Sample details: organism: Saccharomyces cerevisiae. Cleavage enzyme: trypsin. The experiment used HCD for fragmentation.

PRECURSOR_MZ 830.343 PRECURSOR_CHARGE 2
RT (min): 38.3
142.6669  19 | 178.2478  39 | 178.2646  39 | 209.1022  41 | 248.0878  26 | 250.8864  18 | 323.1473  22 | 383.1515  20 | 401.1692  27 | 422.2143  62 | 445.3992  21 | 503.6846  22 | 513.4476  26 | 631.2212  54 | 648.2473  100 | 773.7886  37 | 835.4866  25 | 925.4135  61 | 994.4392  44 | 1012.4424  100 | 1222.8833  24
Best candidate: AHNVSTSNNSPSTDND
Probability: 0.90
Alternatives: n/a
Explained intensity: 65% | Backbone bonds with an ion: 6 of 15 | Cleavage: one end was not made by the enzyme
Matched peaks:
248.0878,y2
648.2473,y6
209.1022,b2
323.1473,b3
422.2143,b4
925.4135,b9
1012.4424,b10
631.2212,y6-NH3
994.4392,b10-H2O
401.1692,internal PSTD